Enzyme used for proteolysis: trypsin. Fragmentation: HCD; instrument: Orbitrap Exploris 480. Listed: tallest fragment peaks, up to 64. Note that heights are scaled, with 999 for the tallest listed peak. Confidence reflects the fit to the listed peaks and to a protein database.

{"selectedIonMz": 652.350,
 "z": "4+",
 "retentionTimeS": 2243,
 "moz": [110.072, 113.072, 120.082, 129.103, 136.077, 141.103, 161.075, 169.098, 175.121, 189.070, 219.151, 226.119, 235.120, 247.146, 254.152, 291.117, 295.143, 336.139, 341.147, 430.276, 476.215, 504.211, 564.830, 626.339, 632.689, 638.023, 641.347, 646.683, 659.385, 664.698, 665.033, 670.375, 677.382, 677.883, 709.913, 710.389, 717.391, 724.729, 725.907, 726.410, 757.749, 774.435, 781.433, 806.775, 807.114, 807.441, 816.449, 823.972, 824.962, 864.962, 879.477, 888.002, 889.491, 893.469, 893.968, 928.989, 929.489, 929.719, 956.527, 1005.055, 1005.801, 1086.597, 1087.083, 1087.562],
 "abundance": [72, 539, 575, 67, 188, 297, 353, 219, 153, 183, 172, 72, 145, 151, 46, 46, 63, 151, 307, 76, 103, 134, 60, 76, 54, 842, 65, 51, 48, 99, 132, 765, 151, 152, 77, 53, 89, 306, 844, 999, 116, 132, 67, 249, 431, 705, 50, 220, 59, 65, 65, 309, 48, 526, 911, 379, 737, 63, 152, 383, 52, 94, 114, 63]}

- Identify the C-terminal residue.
  It is arginine (R).

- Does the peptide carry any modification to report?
  No, none to report.

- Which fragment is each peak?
  y1 +R: 175.121
y11^2: 709.913
y12^2 +E: 774.435
y13^2 +V: 823.972
y14^2 +Q: 888.002
y15^2 +H: 956.527
y15^3: 638.023
y16^2 +P: 1005.055
y16^3: 670.375
y17^2 +Y: 1086.597
y17^3: 724.729
y18^3 +V: 757.749
y19^3 +F: 806.775
b2 +GM: 189.070
b3 +F: 336.139
b15^2: 893.469
y14-NH3^2: 879.477
a2: 161.075
H immonium: 110.072
F immonium: 120.082
Y immonium: 136.077
y19^3 13C: 807.114
b15^2 13C: 893.968

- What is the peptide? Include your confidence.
  GMFVYPHQVEQVITRFEEIKR, probability 0.99

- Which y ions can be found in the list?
  y1, y11, y12, y13, y14, y15, y16, y17, y18 and y19.

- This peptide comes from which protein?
  Phenylacetate--CoA ligase family protein (C3Y92_07680, A0A4P6HKR7, Solidesulfovibrio carbinolicus), residues 336 to 356.

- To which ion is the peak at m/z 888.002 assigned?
  The peak at m/z 888.002 is the ion y14^2, which here means the last 14 residues (QVEQVITRFEEIKR), charge 2+.

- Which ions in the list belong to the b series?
  b2, b3 and b15.